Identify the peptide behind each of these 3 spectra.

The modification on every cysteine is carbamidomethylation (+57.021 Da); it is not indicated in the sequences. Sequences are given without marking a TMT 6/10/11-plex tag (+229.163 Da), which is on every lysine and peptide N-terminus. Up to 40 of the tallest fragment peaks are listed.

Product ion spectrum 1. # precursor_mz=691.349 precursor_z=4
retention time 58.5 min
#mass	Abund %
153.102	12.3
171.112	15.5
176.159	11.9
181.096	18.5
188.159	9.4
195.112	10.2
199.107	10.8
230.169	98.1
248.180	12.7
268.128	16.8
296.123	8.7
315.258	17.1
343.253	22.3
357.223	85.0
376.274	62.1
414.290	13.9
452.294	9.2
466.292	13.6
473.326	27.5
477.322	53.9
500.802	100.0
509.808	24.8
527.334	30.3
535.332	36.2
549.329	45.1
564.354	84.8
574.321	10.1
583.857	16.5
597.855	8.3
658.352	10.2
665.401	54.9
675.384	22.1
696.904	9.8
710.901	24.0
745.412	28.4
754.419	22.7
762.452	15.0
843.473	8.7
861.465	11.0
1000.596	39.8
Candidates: {"IACKS(ph)PPPESVDT(ph)PTSTK": "98%"}
Marked peaks: internal PT-CO = 171.112 | internal PT-H2O = 181.096 | internal PP = 195.112 | internal PT = 199.107 | tag ion = 230.169 | a1 = 315.258 | b1 = 343.253 | y1 = 376.274 | b2 = 414.290 | b4++ = 466.292 | y2 = 477.322 | b5-H3PO4++ = 500.802 | b6-H3PO4++ = 549.329 | y3 = 564.354 | b3 = 574.321 | b7-H3PO4++ = 597.855 | y4 = 665.401 | b9-H3PO4++ = 710.901 | b10-H3PO4++ = 754.419 | y5 = 762.452 | b12-H3PO4++ = 861.465 | b5-H3PO4 = 1000.596

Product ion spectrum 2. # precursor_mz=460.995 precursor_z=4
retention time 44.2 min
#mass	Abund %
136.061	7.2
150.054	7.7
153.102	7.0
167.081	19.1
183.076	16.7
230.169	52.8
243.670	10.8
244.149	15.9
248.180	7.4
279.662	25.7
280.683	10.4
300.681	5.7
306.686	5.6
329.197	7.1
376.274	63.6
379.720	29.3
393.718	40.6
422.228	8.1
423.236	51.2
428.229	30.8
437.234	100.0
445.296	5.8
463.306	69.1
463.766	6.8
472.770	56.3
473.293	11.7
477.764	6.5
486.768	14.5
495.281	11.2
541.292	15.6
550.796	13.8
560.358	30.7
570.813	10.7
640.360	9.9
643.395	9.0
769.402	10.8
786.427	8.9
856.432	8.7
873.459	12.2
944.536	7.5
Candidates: {"GRDVESVQT(ph)PSK": "99%"}
Marked peaks: tag ion = 230.169 | b3++ = 279.662 | y3++ = 280.683 | b4++ = 329.197 | y1 = 376.274 | b5++ = 393.718 | b6-H2O++ = 428.229 | b6++ = 437.234 | y2-H2O = 445.296 | y2 = 463.306 | b7-H2O++ = 477.764 | b7++ = 486.768 | b3-NH3 = 541.292 | b8++ = 550.796 | y3 = 560.358 | b4-NH3 = 640.360 | y4-H3PO4 = 643.395 | b5-NH3 = 769.402 | b5 = 786.427 | b6-NH3 = 856.432 | b6 = 873.459

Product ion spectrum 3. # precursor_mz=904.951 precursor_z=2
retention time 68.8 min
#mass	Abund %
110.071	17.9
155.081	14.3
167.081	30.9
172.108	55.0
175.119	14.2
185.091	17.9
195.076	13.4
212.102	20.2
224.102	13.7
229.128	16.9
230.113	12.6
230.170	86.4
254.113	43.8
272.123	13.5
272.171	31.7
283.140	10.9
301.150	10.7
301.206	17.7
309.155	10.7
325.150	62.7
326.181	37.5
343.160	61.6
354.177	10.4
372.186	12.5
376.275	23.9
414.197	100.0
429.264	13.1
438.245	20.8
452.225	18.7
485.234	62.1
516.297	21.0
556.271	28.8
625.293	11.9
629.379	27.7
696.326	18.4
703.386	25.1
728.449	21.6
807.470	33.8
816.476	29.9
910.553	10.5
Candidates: {"AQSLVIS(ph)PPAPS(ph)PR": "99%"}
Marked peaks: y1 = 175.119 | tag ion = 230.170 | y2 = 272.171 | b1 = 301.206 | b2 = 429.264 | y4-H3PO4 = 438.245 | b3 = 516.297 | b4 = 629.379 | y7-H3PO4 = 703.386 | b5 = 728.449 | b7-H3PO4 = 910.553

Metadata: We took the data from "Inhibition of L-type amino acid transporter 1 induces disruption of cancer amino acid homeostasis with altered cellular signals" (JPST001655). organism=Homo sapiens. Digest: trypsin. Data acquired on Q Exactive.